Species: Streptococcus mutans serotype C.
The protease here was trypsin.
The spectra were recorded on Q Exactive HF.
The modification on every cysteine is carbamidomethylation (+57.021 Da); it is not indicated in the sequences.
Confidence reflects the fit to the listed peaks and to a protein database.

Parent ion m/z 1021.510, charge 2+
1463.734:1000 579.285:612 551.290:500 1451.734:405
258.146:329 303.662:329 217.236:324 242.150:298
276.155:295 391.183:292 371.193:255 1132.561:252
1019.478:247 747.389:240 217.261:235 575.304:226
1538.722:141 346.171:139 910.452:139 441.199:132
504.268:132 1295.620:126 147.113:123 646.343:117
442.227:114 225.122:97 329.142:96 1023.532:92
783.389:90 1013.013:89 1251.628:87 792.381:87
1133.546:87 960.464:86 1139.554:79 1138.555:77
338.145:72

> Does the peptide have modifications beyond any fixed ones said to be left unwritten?
No, none to report.

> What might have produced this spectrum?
{"LQEAHPDIDIYTAALDEK": 0.99}

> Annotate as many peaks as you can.
147.113 y1+, 225.122 b2-NH3+, 242.150 b2+, 258.146 y2-H2O+, 276.155 y2+, 338.145 internal EAH, 371.193 b3+, 391.183 y3+, 441.199 internal PDID, 442.227 b4+, 504.268 y4+, 551.290 a5+, 575.304 y5+, 579.285 b5+, 646.343 y6+, 747.389 y7+, 792.381 y14-NH3++, 910.452 y8+, 1013.013 parent-NH3++, 1019.478 b9+, 1023.532 y9+, 1132.561 b10+, 1138.555 y10+, 1139.554 y10+ M+1, 1251.628 y11+, 1295.620 b11+, 1463.734 y13+, 1538.722 b14+

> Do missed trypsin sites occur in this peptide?
No, none.